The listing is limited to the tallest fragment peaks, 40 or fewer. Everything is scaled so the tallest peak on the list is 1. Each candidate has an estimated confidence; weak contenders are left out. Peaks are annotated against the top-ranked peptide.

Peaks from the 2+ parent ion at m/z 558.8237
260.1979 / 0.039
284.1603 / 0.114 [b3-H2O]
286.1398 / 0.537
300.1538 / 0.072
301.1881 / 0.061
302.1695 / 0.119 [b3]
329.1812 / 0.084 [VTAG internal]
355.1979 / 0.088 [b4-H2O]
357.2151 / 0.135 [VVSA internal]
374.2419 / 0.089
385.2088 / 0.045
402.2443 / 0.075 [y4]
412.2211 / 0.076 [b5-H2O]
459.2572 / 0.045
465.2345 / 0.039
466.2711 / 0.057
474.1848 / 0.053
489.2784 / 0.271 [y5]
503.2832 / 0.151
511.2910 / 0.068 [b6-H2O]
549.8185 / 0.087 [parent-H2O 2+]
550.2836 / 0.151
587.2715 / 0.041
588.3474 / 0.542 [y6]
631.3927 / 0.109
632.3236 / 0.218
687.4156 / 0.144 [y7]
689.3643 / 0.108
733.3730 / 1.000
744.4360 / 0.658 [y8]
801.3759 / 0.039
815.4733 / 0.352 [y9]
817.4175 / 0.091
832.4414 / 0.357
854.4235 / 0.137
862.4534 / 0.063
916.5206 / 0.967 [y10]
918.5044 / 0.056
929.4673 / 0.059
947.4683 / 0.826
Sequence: TVTAGVVSAVGR (0.99)
PTMs: none
Theoretical neutral mass: 1115.6299 Da
Share of listed intensity explained: 46%
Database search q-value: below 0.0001
From protein: Peptidase, S1C (Protease Do) subfamily (MXAN_4433, Q1D419)
Position in protein: 170-181
Protein's organism: Myxococcus xanthus
Neutral mass: 1115.633 Da
Apparently also in the isolation window: GLDVTEENLK/2 at m/z 559.29, with y2 260.1979, b3 286.1398, y3 374.2419, b4 385.2088, y4 503.2832, y5 632.3236, y6 733.3730, y7 832.4414, y8 947.4683

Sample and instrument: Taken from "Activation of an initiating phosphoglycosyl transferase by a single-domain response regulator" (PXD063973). The sample was obtained from Myxococcus xanthus DK 1622. The sample: strain: DK1622 background; material: cells. Enzyme: trypsin. Instrument: Orbitrap Exploris 480 (fragmentation by HCD).